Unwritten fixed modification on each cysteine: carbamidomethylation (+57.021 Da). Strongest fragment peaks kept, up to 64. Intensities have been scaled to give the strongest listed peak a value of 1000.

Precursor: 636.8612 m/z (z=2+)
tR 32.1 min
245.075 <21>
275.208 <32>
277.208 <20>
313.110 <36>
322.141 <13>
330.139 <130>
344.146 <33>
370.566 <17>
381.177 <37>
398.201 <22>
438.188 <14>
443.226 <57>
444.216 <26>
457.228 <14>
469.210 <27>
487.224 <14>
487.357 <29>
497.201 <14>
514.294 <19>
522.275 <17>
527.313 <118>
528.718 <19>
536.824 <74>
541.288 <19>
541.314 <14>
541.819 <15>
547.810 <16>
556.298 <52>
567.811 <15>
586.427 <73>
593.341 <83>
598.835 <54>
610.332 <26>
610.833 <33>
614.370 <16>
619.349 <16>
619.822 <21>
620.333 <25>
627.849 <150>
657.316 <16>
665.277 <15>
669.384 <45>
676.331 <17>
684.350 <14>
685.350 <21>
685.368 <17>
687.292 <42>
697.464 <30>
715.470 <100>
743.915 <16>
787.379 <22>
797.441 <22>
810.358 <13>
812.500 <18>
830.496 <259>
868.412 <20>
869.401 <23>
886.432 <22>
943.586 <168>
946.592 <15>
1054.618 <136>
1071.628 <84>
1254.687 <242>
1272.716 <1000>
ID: SNQLDEVVIKK (99%)
Modified residues: none | Theoretical neutral mass: 1271.7085 Da | Precursor mass error: -0.5 ppm | Share of listed intensity explained: 69% | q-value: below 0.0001 | Protein: TonB-dependent Receptor Plug Domain (SAMN05444388_101504, A0A1M5GPF1) | Protein positions: 244-254 | Protein's organism: Flavobacterium johnsoniae | Measured neutral mass: 1271.708 Da
Interpreted peaks: 245.075: DE internal, 275.208: y2+, 313.110: b3-NH3+, 330.139: b3+, 344.146: DEV internal, 443.226: b4+, 457.228: LDEV internal, 487.357: y4+, 527.313: y9-H2O++, 586.427: y5+, 593.341: y10++, 627.849: precursor-H2O++, 687.292: b6+, 697.464: y6-H2O+, 715.470: y6+, 830.496: y7+, 868.412: b8-NH3+, 943.586: y8+, 1054.618: y9-NH3+, 1071.628: y9+, 1272.716: precursor+

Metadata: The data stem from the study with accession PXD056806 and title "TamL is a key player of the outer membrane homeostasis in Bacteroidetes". Material from Flavobacterium johnsoniae was analysed. Experimental condition: medium: CYE medium. Digested with trypsin. The instrument in this experiment was timsTOF Pro.